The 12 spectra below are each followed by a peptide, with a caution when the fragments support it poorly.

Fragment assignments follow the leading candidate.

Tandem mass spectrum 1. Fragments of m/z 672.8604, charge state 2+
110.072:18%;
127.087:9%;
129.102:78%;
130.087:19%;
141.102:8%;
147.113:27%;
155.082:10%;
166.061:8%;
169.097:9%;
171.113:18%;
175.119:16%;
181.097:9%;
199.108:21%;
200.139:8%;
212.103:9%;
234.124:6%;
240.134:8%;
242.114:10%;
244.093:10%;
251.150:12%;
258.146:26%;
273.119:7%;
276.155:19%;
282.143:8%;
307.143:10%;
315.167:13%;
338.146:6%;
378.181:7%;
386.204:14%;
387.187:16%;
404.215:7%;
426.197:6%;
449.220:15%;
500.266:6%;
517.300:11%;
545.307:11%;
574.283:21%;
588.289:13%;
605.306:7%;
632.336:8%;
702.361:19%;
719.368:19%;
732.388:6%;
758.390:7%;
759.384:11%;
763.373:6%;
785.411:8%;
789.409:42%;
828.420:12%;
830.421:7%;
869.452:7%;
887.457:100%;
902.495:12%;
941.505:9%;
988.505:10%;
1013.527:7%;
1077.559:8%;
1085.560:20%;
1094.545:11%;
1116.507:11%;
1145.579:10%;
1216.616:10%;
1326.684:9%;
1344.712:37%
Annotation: 147.113 (y1) | 276.155 (y2) | 404.215 (y3) | 517.300 (y4) | 732.388 (y6) | 789.409 (y7) | 902.495 (y8) | 1145.579 (y10) | 1216.616 (y11) | 200.139 (b2) | 315.167 (b3) | 828.420 (b8) | 941.505 (b9) | 129.102 (y1-18) | 130.087 (y1-17) | 258.146 (y2-18) | 386.204 (y3-18) | 387.187 (y3-17) | 1013.527 (y9-17) | 426.197 (b4-17) | 1344.712 (precursor) | 273.119 (int(GSQ))
Sequence: KADQLGSQLQEK (99%)
Measured neutral mass: 1343.706 Da; Residues whose order the peaks leave open: S7-Q8

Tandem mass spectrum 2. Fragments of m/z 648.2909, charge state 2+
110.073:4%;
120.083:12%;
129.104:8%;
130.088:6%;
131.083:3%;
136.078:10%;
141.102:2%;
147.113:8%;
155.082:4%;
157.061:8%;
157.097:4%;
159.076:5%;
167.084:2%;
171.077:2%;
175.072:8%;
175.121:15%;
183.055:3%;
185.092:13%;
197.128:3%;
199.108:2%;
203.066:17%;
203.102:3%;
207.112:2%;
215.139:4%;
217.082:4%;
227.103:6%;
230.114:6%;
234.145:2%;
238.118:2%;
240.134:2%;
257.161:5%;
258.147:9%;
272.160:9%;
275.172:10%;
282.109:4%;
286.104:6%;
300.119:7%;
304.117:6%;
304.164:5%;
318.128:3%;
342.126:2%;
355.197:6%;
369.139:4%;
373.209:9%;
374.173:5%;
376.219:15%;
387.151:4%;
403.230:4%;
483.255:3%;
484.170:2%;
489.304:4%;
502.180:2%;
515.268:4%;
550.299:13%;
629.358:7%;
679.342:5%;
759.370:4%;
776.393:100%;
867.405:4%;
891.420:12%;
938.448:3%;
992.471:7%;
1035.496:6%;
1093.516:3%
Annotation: 175.121 (y1) | 304.164 (y2) | 403.230 (y3) | 550.299 (y4) | 679.342 (y5) | 776.393 (y6) | 891.420 (y7) | 992.471 (y8) | 1093.516 (y9) | 203.066 (b2) | 304.117 (b3) | 759.370 (y6-17) | 286.104 (b3-18) | 387.151 (b4-18) | 502.180 (b5-18) | 175.072 (a2) | 185.092 (int(TT-18)) | 199.108 (int(PE-28)) | 203.102 (int(TT)) | 217.082 (int(DT)) | 227.103 (int(PE)) | 300.119 (int(DTT-18)) | 318.128 (int(DTT)) | 374.173 (int(PEF)) | 120.083 (imm F)
Sequence: SDTTDPEFVER (99%)
Measured neutral mass: 1294.567 Da; Residues whose order the peaks leave open: S1-D2

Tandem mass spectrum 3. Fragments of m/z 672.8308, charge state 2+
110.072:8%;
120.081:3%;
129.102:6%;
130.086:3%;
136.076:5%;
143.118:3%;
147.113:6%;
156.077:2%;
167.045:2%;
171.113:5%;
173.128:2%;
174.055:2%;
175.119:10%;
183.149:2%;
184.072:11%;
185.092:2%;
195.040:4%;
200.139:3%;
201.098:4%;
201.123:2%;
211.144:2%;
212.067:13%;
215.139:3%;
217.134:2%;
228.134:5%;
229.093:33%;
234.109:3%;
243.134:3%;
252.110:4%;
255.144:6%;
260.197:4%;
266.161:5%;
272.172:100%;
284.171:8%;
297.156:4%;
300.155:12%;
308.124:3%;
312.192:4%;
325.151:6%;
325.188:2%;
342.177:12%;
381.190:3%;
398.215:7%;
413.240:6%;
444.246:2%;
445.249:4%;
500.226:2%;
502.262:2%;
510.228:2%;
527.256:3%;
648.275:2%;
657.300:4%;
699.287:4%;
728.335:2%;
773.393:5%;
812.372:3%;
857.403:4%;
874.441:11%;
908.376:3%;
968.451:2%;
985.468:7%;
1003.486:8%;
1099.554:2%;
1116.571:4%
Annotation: 147.113 (y1) | 284.171 (y2) | 398.215 (y3) | 527.256 (y4) | 773.393 (y6) | 874.441 (y7) | 1003.486 (y8) | 1116.571 (y9) | 229.093 (b2) | 342.177 (b3) | 129.102 (y1-18) | 130.086 (y1-17) | 266.161 (y2-18) | 381.190 (y3-17) | 510.228 (y4-17) | 657.300 (y5-17) | 985.468 (y8-18) | 212.067 (b2-17) | 325.151 (b3-17) | 201.098 (a2) | 110.072 (imm H) | 120.081 (imm F)
Sequence: NNLETVFENHK (99%)
Measured neutral mass: 1343.647 Da; Residues whose order the peaks leave open: V6-F7

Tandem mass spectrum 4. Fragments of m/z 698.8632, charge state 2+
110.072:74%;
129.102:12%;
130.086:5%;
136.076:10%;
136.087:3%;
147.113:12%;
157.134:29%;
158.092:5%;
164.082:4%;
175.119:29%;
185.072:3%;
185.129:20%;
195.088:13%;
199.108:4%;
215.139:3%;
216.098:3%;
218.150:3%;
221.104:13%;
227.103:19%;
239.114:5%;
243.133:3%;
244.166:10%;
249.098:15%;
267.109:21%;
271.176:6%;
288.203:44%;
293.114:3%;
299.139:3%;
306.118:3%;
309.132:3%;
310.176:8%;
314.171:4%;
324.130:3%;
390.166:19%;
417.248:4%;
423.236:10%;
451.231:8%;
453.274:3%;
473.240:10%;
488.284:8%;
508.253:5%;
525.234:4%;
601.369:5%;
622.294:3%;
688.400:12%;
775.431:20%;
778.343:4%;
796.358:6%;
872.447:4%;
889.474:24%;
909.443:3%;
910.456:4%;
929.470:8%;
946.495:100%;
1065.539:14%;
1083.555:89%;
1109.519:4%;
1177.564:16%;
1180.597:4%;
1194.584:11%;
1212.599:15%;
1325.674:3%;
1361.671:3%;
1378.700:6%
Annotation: 175.119 (y1) | 288.203 (y2) | 417.248 (y3) | 488.284 (y4) | 601.369 (y5) | 688.400 (y6) | 775.431 (y7) | 889.474 (y8) | 946.495 (y9) | 1083.555 (y10) | 1212.599 (y11) | 1325.674 (y12) | 185.129 (b2) | 314.171 (b3) | 451.231 (b4) | 508.253 (b5) | 622.294 (b6) | 796.358 (b8) | 909.443 (b9) | 1109.519 (b11) | 158.092 (y1-17) | 271.176 (y2-17) | 872.447 (y8-17) | 929.470 (y9-17) | 1065.539 (y10-18) | 1194.584 (y11-18) | 778.343 (b8-18) | 390.166 (b8-17^2) | 157.134 (a2) | 423.236 (a4) | 195.088 (int(HG)) | 215.139 (int(LE-28)) | 239.114 (int(EH-28)) | 243.133 (int(LE)) | 249.098 (int(EH-18)) | 267.109 (int(EH)) | 306.118 (int(EHG-18)) | 309.132 (int(HGN)) | 324.130 (int(EHG)) | 110.072 (imm H)
Sequence: ALEHGNSSLAELR (99%)
Measured neutral mass: 1395.712 Da; Residues whose order the peaks leave open: none

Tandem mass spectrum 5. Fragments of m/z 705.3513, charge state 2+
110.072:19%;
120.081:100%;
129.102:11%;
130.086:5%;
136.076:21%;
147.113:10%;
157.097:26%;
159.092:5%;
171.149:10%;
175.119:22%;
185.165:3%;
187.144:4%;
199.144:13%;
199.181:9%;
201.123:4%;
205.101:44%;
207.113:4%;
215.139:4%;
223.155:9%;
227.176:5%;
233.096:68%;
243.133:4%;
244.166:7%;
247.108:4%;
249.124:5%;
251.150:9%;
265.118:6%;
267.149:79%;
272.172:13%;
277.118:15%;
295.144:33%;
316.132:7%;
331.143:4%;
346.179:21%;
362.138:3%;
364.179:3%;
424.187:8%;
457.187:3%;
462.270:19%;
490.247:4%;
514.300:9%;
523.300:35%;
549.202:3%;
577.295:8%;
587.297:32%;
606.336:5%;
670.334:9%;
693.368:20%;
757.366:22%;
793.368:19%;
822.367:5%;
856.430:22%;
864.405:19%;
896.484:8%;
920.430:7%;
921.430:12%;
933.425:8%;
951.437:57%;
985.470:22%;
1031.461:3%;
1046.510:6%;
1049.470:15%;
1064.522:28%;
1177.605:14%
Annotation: 175.119 (y1) | 462.270 (y4) | 577.295 (y5) | 793.368 (y7) | 864.405 (y8) | 951.437 (y9) | 1064.522 (y10) | 1177.605 (y11) | 233.096 (b2) | 346.179 (b3) | 933.425 (y9-18) | 1046.510 (y10-18) | 205.101 (a2)
Sequence: TMLLSASEDSTVR (99%)
Measured neutral mass: 1408.688 Da; Residues whose order the peaks leave open: T1-M2, S7-E8, S10-V12

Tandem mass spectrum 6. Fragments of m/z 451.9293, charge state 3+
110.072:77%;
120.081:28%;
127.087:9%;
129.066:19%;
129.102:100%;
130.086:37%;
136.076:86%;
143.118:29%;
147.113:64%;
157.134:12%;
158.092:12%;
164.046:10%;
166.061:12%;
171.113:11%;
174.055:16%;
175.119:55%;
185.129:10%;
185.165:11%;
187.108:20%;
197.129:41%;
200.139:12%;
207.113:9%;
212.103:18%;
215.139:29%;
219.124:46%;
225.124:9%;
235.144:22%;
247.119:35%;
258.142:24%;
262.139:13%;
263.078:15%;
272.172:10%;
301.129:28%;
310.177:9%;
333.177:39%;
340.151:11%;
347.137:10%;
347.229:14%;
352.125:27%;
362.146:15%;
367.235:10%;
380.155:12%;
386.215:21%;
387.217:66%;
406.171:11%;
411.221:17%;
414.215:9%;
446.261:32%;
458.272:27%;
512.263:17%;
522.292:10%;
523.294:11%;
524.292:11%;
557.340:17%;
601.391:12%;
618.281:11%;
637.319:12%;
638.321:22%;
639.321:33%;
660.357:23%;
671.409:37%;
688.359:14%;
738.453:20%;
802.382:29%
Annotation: 147.113 (y1) | 347.229 (y3) | 671.409 (y6) | 185.129 (b2) | 129.102 (y1-18) | 130.086 (y1-17) | 557.340 (y5-17) | 197.129 (b4-17^2) | 157.134 (a2) | 446.261 (precursor-17^3)
Sequence: IAKPDGTPNISLK (90%)
Measured neutral mass: 1352.766 Da; Residues whose order the peaks leave open: I1-A2, K3-T7, P8-I10, S11-L12

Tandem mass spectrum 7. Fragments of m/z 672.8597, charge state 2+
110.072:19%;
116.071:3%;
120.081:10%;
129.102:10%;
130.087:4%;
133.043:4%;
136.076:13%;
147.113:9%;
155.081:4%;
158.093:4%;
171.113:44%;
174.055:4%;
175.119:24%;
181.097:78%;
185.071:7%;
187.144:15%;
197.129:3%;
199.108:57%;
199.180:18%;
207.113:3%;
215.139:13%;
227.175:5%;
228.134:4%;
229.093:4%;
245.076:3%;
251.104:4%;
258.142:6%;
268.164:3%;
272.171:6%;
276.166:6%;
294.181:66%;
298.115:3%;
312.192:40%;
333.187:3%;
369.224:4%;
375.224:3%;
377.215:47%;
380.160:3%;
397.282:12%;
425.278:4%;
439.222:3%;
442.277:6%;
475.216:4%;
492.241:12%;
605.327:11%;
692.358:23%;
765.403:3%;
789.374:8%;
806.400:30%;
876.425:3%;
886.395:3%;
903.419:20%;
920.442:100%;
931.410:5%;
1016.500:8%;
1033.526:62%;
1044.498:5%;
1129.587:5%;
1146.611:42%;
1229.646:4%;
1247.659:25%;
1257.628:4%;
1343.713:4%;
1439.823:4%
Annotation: 175.119 (y1) | 276.166 (y2) | 377.215 (y3) | 492.241 (y4) | 605.327 (y5) | 692.358 (y6) | 806.400 (y7) | 920.442 (y8) | 1033.526 (y9) | 1146.611 (y10) | 1247.659 (y11) | 199.108 (b2) | 312.192 (b3) | 425.278 (b4) | 158.093 (y1-17) | 475.216 (y4-17) | 789.374 (y7-17) | 903.419 (y8-17) | 1016.500 (y9-17) | 1129.587 (y10-17) | 1229.646 (y11-18) | 181.097 (b2-18) | 294.181 (b3-18) | 171.113 (a2) | 397.282 (a4) | 187.144 (int(TL-28)) | 197.129 (int(TL-18)) | 199.180 (int(LI-28)) | 215.139 (int(TL)) | 227.175 (int(LI)) | 228.134 (int(IN)) | 229.093 (int(NN))
Sequence: PTLINNSIDTTR (50%); else PTIINNSIDTTR (50%)
Mass alone cannot separate the I and L versions.
Measured neutral mass: 1343.705 Da

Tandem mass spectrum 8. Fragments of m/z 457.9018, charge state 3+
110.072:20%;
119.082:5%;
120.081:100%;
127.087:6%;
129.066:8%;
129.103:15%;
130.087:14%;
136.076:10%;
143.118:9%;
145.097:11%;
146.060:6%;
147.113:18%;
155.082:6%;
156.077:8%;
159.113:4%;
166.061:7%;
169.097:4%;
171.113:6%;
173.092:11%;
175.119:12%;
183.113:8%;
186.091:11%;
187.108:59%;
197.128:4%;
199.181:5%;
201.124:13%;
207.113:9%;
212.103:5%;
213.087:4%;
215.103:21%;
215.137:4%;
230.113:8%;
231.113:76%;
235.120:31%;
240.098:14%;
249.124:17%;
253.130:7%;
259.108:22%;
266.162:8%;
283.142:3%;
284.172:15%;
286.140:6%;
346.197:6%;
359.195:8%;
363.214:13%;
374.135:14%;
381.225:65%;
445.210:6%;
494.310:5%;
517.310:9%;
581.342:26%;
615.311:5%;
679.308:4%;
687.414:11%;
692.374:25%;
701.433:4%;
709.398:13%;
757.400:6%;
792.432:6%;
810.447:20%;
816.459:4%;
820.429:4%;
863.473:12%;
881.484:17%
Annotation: 147.113 (y1) | 284.172 (y2) | 381.225 (y3) | 494.310 (y4) | 581.342 (y5) | 709.398 (y6) | 810.447 (y7) | 881.484 (y8) | 129.103 (y1-18) | 130.087 (y1-17) | 266.162 (y2-18) | 363.214 (y3-18) | 692.374 (y6-17) | 346.197 (y6-18^2) | 792.432 (y7-18) | 863.473 (y8-18) | 259.108 (b2-18) | 374.135 (b3-18) | 249.124 (a2) | 143.118 (int(VA-28)) | 145.097 (int(AT-28)) | 155.082 (int(AT-18)) | 171.113 (int(VA)) | 173.092 (int(AT)) | 183.113 (int(SL-18)) | 187.108 (int(DV-28)) | 201.124 (int(SL)) | 212.103 (int(TQ-18)) | 215.103 (int(DV)) | 230.113 (int(TQ)) | 235.120 (int(PH)) | 286.140 (int(DVA)) | 110.072 (imm H) | 120.081 (imm F)
Sequence: EFDVATQSLPHK (99%)
Measured neutral mass: 1370.684 Da; Residues whose order the peaks leave open: E1-V4

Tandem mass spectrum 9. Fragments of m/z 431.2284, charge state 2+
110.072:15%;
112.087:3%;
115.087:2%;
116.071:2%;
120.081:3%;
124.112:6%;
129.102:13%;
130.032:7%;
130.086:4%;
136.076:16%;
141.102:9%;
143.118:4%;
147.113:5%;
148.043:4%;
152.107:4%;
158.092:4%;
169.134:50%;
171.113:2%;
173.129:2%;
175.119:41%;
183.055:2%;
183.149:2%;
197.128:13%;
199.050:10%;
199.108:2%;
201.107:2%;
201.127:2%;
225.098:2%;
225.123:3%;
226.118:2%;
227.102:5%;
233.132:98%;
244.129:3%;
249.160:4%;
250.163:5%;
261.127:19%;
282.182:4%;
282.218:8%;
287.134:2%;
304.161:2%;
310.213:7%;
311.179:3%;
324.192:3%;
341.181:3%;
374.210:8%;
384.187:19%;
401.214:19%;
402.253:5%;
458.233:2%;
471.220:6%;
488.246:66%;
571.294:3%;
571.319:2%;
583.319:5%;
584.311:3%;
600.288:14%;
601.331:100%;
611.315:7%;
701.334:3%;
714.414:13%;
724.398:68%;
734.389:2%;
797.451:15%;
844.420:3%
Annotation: 175.119 (y1) | 304.161 (y2) | 401.214 (y3) | 488.246 (y4) | 601.331 (y5) | 714.414 (y6) | 261.127 (b2) | 374.210 (b3) | 158.092 (y1-17) | 287.134 (y2-17) | 384.187 (y3-17) | 471.220 (y4-17) | 583.319 (y5-18) | 197.128 (b2-64) | 310.213 (b3-64) | 233.132 (a2) | 199.108 (int(PE-28)) | 227.102 (int(PE)) | 112.087 (imm R-17)
Sequence: M[+15.9949]IISPER (99%)
Measured neutral mass: 860.442 Da; Residues whose order the peaks leave open: none

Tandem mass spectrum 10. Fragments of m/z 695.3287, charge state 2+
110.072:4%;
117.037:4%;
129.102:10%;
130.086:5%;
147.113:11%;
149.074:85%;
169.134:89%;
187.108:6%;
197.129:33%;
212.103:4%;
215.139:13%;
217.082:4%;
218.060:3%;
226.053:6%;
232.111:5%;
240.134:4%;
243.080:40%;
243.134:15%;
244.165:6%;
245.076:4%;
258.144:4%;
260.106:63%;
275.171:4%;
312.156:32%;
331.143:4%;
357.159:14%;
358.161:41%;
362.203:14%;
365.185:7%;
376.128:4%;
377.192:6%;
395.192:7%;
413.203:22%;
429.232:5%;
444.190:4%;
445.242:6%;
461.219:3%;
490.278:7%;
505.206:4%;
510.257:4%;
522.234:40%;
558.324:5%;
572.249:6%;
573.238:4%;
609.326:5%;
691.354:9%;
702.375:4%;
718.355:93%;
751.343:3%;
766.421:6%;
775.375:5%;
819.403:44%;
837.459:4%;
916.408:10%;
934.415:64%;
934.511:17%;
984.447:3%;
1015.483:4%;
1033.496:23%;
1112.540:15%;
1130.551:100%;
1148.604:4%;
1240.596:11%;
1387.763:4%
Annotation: 147.113 (y1) | 275.171 (y2) | 362.203 (y3) | 522.234 (y4) | 718.355 (y6) | 819.403 (y7) | 1033.496 (y9) | 1130.551 (y10) | 260.106 (b2) | 357.159 (b3) | 129.102 (y1-18) | 130.086 (y1-17) | 258.144 (y2-17) | 505.206 (y4-17) | 1015.483 (y9-18) | 1112.540 (y10-18) | 1240.596 (y11-18) | 243.080 (b2-17) | 751.343 (b7-18) | 232.111 (a2) | 169.134 (int(PV-28)) | 197.129 (int(PV)) | 217.082 (int(DT)) | 312.156 (int(PVD)) | 376.128 (int(C[+57.0215]SQ)) | 413.203 (int(PVDT)) | 444.190 (int(PVC[+57.0215]S)) | 510.257 (int(PVDTP)) | 572.249 (int(PVC[+57.0215]SQ)) | 609.326 (int(PVDTPV))
Sequence: MQPVDTPVC[+57.0215]SQK (99%)
Measured neutral mass: 1388.643 Da; Residues whose order the peaks leave open: M1-Q2, V4-D5, P7-V8

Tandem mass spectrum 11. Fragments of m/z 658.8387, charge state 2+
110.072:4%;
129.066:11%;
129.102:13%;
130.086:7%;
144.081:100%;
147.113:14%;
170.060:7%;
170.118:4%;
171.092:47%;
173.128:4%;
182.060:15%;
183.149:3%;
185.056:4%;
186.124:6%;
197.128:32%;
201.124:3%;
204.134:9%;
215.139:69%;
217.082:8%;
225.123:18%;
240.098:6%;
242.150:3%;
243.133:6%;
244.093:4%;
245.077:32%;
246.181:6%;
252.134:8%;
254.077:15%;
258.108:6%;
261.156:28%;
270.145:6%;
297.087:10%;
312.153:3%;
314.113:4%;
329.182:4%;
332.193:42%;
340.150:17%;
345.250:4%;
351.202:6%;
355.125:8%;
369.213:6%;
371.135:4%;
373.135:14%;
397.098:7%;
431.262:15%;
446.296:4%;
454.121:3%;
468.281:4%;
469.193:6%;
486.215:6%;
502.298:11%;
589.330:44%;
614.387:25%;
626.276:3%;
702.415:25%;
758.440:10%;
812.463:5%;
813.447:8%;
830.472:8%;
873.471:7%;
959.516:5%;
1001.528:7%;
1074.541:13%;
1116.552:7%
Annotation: 147.113 (y1) | 204.134 (y2) | 261.156 (y3) | 332.193 (y4) | 431.262 (y5) | 502.298 (y6) | 589.330 (y7) | 702.415 (y8) | 830.472 (y9) | 959.516 (y10) | 1074.541 (y11) | 243.133 (b2) | 129.102 (y1-18) | 130.086 (y1-17) | 186.124 (y2-18) | 812.463 (y9-18) | 813.447 (y9-17) | 225.123 (b2-18) | 340.150 (b3-18) | 469.193 (b4-18) | 215.139 (a2) | 129.066 (int(AG)) | 173.128 (int(IS-28)) | 201.124 (int(IS)) | 217.082 (int(DE-28)) | 240.098 (int(EQ-18)) | 242.150 (int(QI)) | 245.077 (int(DE)) | 258.108 (int(EQ)) | 329.182 (int(QIS)) | 355.125 (int(DEQ-18)) | 373.135 (int(DEQ))
Sequence: EIDEQISAVAGGK (99%)
Measured neutral mass: 1315.663 Da; Residues whose order the peaks leave open: E1-I2

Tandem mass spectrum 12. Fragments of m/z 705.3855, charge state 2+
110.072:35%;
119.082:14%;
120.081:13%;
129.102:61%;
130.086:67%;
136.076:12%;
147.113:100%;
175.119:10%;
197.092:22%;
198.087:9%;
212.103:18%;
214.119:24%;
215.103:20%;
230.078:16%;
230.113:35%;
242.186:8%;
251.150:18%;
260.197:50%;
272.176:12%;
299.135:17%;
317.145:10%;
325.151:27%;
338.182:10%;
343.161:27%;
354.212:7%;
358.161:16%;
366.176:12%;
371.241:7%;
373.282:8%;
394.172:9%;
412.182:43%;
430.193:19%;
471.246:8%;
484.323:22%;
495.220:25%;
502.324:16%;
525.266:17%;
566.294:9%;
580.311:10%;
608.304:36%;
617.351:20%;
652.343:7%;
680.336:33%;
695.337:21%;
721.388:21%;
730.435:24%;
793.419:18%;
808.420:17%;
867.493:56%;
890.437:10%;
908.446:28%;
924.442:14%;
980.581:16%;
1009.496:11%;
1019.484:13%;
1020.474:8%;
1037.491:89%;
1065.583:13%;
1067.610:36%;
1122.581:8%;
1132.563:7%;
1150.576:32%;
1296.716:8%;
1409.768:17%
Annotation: 147.113 (y1) | 260.197 (y2) | 373.282 (y3) | 502.324 (y4) | 617.351 (y5) | 730.435 (y6) | 867.493 (y7) | 980.581 (y8) | 1067.610 (y9) | 1296.716 (y11) | 215.103 (b2) | 343.161 (b3) | 430.193 (b4) | 680.336 (b6) | 793.419 (b7) | 908.446 (b8) | 1037.491 (b9) | 1150.576 (b10) | 129.102 (y1-18) | 130.086 (y1-17) | 242.186 (y2-18) | 197.092 (b2-18) | 325.151 (b3-18) | 412.182 (b4-18) | 525.266 (b5-18) | 890.437 (b8-18) | 1019.484 (b9-18) | 1132.563 (b10-18) | 652.343 (a6) | 1009.496 (a9) | 1122.581 (a10) | 1409.768 (precursor) | 212.103 (int(TQ-18)) | 230.113 (int(TQ)) | 251.150 (int(LH)) | 299.135 (int(TQS-18)) | 317.145 (int(TQS)) | 338.182 (int(SLH)) | 358.161 (int(LDE)) | 366.176 (int(HLD)) | 471.246 (int(LDEI)) | 495.220 (int(HLDE)) | 110.072 (imm H)
Sequence: [+42.0106]-ATQSLHLDEIIK (99%)
Measured neutral mass: 1408.756 Da; Residues whose order the peaks leave open: none

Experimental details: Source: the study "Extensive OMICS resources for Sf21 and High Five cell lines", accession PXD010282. The study's record names Spodoptera frugiperda and Trichoplusia ni. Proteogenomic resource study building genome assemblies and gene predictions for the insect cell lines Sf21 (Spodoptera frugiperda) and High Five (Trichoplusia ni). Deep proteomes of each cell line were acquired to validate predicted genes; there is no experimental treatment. Proteolysis was carried out with trypsin. Peaks come from MaxQuant's processed lists, in which most multiply charged fragments are given as 1+.